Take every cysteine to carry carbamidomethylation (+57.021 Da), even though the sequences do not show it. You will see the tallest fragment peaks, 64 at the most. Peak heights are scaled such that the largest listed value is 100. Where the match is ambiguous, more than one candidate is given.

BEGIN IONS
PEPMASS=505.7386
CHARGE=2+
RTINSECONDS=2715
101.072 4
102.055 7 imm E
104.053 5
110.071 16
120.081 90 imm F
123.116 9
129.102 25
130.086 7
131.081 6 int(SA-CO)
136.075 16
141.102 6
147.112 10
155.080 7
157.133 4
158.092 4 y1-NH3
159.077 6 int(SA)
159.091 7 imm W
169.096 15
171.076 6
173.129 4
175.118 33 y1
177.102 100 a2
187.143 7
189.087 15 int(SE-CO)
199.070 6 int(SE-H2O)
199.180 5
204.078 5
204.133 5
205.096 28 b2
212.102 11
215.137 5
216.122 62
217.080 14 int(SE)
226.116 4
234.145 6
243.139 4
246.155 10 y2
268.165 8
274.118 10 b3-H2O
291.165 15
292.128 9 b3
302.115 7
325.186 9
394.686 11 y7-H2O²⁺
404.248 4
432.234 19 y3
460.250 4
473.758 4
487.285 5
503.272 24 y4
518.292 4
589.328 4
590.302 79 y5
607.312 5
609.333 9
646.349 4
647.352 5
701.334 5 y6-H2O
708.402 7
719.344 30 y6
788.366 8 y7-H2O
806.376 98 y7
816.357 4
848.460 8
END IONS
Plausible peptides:
  GFSESAWAR	0.99
Formula: C45H63N13O14 | Monoisotopic mass: 1009.4617 Da | Matched intensity: 63% | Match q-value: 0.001 | Observed mass: 1009.463 Da | Stretches of unproven order: G1-F2

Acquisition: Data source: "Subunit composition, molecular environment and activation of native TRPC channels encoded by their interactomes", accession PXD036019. The study covers Mus musculus and Rattus norvegicus. Conditions of this sample: material: brain plasma membrane-enriched fraction; genotype: TRPC1 knockout; treatment: affinity purification with anti-TRPC1 antibodies (1A+1B); extract: solubilised in ComplexioLyte CL-91. Protease for the digest: trypsin.